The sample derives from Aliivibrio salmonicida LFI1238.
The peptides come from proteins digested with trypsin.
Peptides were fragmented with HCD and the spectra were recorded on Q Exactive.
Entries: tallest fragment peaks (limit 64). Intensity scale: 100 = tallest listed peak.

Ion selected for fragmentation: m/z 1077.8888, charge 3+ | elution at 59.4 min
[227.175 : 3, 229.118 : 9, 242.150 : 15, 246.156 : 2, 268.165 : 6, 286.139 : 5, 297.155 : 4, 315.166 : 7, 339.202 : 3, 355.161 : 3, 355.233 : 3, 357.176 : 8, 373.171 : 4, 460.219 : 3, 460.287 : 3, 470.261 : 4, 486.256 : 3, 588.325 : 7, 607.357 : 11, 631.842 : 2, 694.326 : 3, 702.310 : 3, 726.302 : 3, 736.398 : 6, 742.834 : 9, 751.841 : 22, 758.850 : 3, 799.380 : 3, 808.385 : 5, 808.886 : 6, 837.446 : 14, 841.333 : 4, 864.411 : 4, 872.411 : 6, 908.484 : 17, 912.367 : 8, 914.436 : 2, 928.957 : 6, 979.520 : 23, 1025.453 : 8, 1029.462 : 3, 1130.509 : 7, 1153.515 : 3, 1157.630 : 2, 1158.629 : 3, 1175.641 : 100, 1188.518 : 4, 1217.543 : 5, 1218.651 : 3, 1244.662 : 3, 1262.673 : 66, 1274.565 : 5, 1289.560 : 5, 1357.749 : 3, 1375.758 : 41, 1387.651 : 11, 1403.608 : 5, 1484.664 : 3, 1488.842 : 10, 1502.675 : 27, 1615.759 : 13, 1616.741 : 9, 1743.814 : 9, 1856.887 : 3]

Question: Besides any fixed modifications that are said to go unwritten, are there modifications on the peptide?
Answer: No, none to report.

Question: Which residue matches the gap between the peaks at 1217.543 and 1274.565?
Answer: The interval measures 57.022 and matches glycine (G), residue mass 57.021.

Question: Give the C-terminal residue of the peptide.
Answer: The residue is arginine (R).

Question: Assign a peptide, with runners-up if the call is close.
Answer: VNTYLADHDTSGLDIQILSPVAATEFTLAR 99%

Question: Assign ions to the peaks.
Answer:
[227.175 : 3 [int. IL], 229.118 : 9 [int. LD], 242.150 : 15 [int. IQ], 246.156 : 2 [y2], 268.165 : 6 [int. PVA], 286.139 : 5 [int. GLD], 297.155 : 4 [b3-18], 315.166 : 7 [b3], 339.202 : 3 [int. PVAA], 355.161 : 3 [?], 355.233 : 3 [int. IQI], 357.176 : 8 [int. DIQ], 373.171 : 4 [int. SGLD], 460.219 : 3 [b4-18], 460.287 : 3 [y4], 470.261 : 4 [int. LDIQ], 486.256 : 3 [?], 588.325 : 7 [y11^2+], 607.357 : 11 [y5], 631.842 : 2 [y12^2+], 694.326 : 3 [b13^2+], 702.310 : 3 [?], 726.302 : 3 [?], 736.398 : 6 [y6], 742.834 : 9 [b14-18^2+], 751.841 : 22 [b14^2+], 758.850 : 3 [?], 799.380 : 3 [b15-18^2+], 808.385 : 5 [b15^2+], 808.886 : 6 [b15^2+ isotope], 837.446 : 14 [y7], 841.333 : 4 [?], 864.411 : 4 [?], 872.411 : 6 [b16^2+], 908.484 : 17 [y8], 912.367 : 8 [?], 914.436 : 2 [b8], 928.957 : 6 [b17^2+], 979.520 : 23 [y9], 1025.453 : 8 [?], 1029.462 : 3 [b9], 1130.509 : 7 [b10], 1153.515 : 3 [?], 1157.630 : 2 [y11-18], 1158.629 : 3 [y11-18 isotope], 1175.641 : 100 [y11], 1188.518 : 4 [?], 1217.543 : 5 [b11], 1218.651 : 3 [?], 1244.662 : 3 [y12-18], 1262.673 : 66 [y12], 1274.565 : 5 [b12], 1289.560 : 5 [?], 1357.749 : 3 [y13-18], 1375.758 : 41 [y13], 1387.651 : 11 [b13], 1403.608 : 5 [?], 1484.664 : 3 [b14-18], 1488.842 : 10 [y14], 1502.675 : 27 [b14], 1615.759 : 13 [b15], 1616.741 : 9 [?], 1743.814 : 9 [b16], 1856.887 : 3 [b17]]

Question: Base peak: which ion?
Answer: m/z: 1175.641 | Ion: y11 | Description: the last 11 residues (PVAATEFTLAR), charge 1+

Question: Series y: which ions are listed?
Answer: y2, y4, y5, y6, y7, y8, y9, y11, y12, y13 and y14.

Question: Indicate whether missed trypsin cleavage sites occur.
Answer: Zero.

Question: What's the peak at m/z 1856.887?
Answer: m/z 1856.887, ion b17, the first 17 residues (VNTYLADHDTSGLDIQI), charge 1+.